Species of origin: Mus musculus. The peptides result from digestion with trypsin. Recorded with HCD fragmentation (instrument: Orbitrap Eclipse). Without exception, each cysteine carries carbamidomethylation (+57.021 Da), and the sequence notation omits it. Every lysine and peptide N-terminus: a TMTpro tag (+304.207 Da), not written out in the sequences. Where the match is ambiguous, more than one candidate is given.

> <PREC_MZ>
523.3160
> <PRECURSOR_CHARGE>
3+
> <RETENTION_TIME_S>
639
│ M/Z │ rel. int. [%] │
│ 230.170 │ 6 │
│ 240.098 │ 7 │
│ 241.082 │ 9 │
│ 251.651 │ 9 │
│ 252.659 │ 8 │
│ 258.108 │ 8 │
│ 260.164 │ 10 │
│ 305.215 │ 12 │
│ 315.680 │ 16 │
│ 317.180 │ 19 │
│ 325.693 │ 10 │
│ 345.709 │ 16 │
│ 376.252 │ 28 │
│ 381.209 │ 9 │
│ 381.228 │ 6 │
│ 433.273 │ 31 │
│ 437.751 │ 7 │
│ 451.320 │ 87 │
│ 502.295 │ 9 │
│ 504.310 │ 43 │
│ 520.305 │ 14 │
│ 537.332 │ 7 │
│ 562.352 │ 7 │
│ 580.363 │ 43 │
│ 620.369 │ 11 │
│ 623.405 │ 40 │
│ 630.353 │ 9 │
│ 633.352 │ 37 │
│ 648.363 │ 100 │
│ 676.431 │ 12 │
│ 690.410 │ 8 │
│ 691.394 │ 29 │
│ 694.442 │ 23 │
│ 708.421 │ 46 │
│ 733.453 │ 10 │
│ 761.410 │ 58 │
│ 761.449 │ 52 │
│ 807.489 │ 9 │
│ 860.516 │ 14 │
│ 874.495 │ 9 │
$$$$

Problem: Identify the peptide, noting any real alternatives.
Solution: QSQLVQEK
Reliability: 0.99
Other contenders: -

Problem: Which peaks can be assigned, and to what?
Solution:
451.320  y1
580.363  y2
708.421  y3
807.489  y4
433.273  b1
520.305  b2
648.363  b3
761.449  b4
860.516  b5
562.352  y2-H2O
690.410  y3-H2O
691.394  y3-NH3
345.709  y3-H2O++
502.295  b2-H2O
630.353  b3-H2O
620.369  a3
733.453  a4
240.098  internal QE-H2O
258.108  internal QE
305.215  cleaved tag

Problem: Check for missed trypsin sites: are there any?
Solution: No site was missed.

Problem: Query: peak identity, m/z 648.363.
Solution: The peak at m/z 648.363 belongs to b3, i.e. the first 3 residues (QSQ), charge 1+.

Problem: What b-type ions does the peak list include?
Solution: b1, b2, b3, b4 and b5.

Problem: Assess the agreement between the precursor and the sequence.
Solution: Calculated m/z: 523.3148; error: +2.2 ppm.